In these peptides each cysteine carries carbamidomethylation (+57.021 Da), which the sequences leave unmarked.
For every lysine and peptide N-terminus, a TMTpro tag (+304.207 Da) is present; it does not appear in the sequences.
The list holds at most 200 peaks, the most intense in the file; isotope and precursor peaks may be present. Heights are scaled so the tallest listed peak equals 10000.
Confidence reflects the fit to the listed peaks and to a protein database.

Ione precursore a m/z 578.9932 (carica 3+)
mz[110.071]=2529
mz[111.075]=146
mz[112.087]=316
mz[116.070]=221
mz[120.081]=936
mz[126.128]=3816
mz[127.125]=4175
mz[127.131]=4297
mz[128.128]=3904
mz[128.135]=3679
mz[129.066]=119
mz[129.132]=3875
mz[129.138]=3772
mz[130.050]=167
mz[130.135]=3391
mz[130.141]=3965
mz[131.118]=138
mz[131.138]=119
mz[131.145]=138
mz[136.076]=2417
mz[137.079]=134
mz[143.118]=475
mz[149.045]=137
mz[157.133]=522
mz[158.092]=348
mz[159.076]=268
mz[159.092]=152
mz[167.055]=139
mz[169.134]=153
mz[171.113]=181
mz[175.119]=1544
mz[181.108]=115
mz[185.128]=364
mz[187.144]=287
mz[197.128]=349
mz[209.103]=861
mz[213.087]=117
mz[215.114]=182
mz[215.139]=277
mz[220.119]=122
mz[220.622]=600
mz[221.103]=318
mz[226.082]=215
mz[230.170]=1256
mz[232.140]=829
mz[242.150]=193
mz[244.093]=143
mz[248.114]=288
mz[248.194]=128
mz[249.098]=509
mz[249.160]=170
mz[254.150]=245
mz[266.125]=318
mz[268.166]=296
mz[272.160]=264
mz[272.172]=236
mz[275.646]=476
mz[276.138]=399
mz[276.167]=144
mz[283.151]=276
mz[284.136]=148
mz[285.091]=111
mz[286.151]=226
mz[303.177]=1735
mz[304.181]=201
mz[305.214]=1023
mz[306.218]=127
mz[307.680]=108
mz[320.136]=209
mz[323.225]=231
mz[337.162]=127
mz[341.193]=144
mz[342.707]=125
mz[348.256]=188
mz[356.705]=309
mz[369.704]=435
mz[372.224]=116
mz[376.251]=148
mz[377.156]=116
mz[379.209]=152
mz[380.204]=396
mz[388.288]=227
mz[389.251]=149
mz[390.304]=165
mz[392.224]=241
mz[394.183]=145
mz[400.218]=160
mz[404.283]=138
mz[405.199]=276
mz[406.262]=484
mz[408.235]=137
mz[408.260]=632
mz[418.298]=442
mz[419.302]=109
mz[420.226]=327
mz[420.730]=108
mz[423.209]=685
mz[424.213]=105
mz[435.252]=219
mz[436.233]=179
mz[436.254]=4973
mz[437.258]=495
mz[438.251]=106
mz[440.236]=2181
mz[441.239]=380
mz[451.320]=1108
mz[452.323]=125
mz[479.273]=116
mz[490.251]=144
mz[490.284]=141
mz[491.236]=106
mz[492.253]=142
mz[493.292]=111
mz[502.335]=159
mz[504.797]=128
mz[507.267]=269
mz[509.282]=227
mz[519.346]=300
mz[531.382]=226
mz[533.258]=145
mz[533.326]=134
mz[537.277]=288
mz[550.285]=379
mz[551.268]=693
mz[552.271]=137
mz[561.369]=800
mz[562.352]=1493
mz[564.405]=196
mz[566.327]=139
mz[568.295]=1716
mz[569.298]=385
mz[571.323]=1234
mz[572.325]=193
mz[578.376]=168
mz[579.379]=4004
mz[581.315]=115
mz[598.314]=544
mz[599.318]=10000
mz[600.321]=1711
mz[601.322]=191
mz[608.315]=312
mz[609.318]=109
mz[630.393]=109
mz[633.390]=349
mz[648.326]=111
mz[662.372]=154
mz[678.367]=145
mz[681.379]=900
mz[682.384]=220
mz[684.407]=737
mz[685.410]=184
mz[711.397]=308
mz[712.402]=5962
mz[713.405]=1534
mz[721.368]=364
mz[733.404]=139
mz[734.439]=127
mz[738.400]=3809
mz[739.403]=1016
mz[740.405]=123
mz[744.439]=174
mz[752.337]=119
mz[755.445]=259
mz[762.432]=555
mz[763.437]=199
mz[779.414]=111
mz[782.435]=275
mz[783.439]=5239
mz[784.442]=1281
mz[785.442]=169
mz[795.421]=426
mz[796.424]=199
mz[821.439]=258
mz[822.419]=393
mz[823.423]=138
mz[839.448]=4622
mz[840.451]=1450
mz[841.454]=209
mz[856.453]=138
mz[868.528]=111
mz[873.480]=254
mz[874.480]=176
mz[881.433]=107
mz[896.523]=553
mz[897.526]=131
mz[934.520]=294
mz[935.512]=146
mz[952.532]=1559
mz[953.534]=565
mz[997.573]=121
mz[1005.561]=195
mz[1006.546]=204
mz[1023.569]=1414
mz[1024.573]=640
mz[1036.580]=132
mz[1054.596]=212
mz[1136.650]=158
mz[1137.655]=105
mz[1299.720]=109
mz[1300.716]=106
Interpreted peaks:
175.119  y1 +R
232.140  y2 +G
303.177  y3 +A
440.236  y4 +H
220.622  y4^2+
568.295  y5 +Q
681.379  y6 +L
341.193  y6^2+
738.400  y7 +G
369.704  y7^2+
839.448  y8 +T
420.226  y8^2+
952.532  y9 +L
1023.569  y10 +A
1136.650  y11 +I
1299.720  y12 +Y
436.254  b1 +M
599.318  b2 +Y
712.402  b3 +I
783.439  b4 +A
896.523  b5 +L
997.573  b6 +T
1054.596  b7 +G
158.092  y1-NH3
215.114  y2-NH3
286.151  y3-NH3
423.209  y4-NH3
551.268  y5-NH3
276.138  y5-NH3^2+
721.368  y7-NH3
821.439  y8-H2O
822.419  y8-NH3
934.520  y9-H2O
1005.561  y10-H2O
1006.546  y10-NH3
1036.580  b7-H2O
408.260  a1
571.323  a2
684.407  a3
755.445  a4
868.528  a5
129.066  int AG
143.118  int GL-CO
157.133  int IA-CO
159.076  int TG
171.113  int GL
181.108  int HA-CO
185.128  int IA
187.144  int LT-CO
197.128  int LT-H2O
209.103  int HA
215.139  int LT
242.150  int LQ
254.150  int LTG-H2O
266.125  int QH
272.160  int LTG
337.162  int QHA
379.209  int LQH
394.183  int QHAG
400.218  int TGLQ
436.233  int GLQH
110.071  H immonium
112.087  R-NH3 immonium
136.076  Y immonium
305.214  whole tag
126.128  reporter
127.125  reporter
127.131  reporter
128.128  reporter
128.135  reporter
129.132  reporter
129.138  reporter
130.135  reporter
130.141  reporter
131.138  reporter
131.145  reporter
111.075  H immonium isotope
137.079  Y immonium isotope
304.181  y3 isotope
306.218  whole tag isotope
420.730  y8^2+ isotope
424.213  y4-NH3 isotope
437.258  b1 isotope
441.239  y4 isotope
552.271  y5-NH3 isotope
569.298  y5 isotope
572.325  a2 isotope
600.321  b2 isotope
601.322  b2 2nd isotope
682.384  y6 isotope
685.410  a3 isotope
713.405  b3 isotope
739.403  y7 isotope
740.405  y7 2nd isotope
784.442  b4 isotope
785.442  b4 2nd isotope
823.423  y8-NH3 isotope
840.451  y8 isotope
841.454  y8 2nd isotope
897.526  b5 isotope
953.534  y9 isotope
1024.573  y10 isotope
1137.655  y11 isotope
1300.716  y12 isotope
Sequence: MYIALTGLQHAGR, 99%
PTMs: only the fixed ones; Molecular formula: C71[13C]7H128N20[15N]2O20S; Theoretical neutral mass: 1733.9571 Da; Matched intensity: 80%; Bonds covered: 12 of 12; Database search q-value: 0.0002; Neutral mass: 1733.958 Da; Order not shown by the fragments: none

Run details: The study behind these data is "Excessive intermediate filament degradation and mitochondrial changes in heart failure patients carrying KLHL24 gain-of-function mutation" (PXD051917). The sample derives from Homo sapiens. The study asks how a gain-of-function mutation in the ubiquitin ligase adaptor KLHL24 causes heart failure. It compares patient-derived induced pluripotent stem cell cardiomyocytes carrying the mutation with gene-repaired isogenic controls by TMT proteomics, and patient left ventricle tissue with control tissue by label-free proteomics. Protease for the digest: trypsin. Data were collected with HCD fragmentation on Orbitrap Exploris 480.